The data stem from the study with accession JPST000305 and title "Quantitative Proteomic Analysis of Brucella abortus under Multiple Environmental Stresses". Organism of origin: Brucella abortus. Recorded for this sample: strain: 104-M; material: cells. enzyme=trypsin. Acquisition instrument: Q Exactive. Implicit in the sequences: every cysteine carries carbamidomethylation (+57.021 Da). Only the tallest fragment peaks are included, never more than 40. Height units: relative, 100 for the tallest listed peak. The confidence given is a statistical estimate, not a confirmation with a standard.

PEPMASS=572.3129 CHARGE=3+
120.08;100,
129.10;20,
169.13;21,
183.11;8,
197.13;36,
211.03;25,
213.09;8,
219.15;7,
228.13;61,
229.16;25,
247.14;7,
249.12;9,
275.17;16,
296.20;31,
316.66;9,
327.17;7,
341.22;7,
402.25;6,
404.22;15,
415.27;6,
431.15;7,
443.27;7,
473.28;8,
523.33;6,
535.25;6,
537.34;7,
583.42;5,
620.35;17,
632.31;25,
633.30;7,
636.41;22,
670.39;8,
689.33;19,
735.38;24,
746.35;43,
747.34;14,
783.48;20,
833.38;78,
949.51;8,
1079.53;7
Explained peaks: imm(F) at 120.08 | y1-H2O at 129.10 | internal-PV-CO at 169.13 | internal-PV at 197.13 | internal-VF-CO at 219.15 | b2 at 228.13 | internal-VF at 247.14 | y3 at 275.17 | internal-PVV at 296.20 | y6 2+ at 316.66 | b3 at 341.22 | y4 at 404.22 | internal-PVVF at 443.27 | y5 at 535.25 | b5 at 537.34 | y6 at 632.31 | b6 at 636.41 | y7 at 689.33 | y8 at 746.35 | b7 at 783.48 | y9 at 833.38 | y11 at 1079.53
Top hit: LNIPVVFVSGGPMEAGK, 99%
PTMs: none; Elemental formula: C78H127N19O22S; Share of listed intensity explained: 74%; Neutral mass: 1713.917 Da